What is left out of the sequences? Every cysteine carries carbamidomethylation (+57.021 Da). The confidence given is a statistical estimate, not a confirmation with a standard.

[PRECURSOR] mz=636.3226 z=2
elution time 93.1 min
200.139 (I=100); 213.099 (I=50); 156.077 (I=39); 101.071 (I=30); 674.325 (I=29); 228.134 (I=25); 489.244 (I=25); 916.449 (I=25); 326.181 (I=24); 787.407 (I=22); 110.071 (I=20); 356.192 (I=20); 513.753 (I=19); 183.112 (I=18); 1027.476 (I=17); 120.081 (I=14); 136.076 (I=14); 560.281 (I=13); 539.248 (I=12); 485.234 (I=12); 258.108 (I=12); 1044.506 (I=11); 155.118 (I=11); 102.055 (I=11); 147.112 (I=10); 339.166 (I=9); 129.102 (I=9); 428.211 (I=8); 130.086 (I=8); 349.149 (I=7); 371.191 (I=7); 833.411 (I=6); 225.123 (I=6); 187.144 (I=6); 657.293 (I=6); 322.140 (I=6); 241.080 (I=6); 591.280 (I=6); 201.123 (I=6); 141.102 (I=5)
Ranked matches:
#1 NLQEINAYIGH (99%)
Calculated mass: 1270.6306 Da; Source protein: Cytochrome P450 2B6 (CYP2B6, P20813); Position in protein: 237-247; Species: Homo sapiens; Observed mass: 1270.631 Da; Order not fixed by the main ion series: N1-L2
What each peak is:
ion	m/z
immonium Q	101.071
immonium E	102.055
immonium H	110.071
immonium Y	136.076
y1	156.077
a2	200.139
y2	213.099
b2	228.134
int. QE	258.108
y3	326.181
b3-NH3	339.166
int. NAY	349.149
b3	356.192
int. LQE	371.191
int. EINA	428.211
b4	485.234
y4	489.244
y9-H2O(2+)	513.753
y5	560.281
y6-NH3	657.293
y6	674.325
y7	787.407
y8	916.449
y9-NH3	1027.476
y9	1044.506

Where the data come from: The sample was taken from Homo sapiens. Experimental condition: method: Q Exactive, LC-MS/MS. Fragmentation technique: HCD.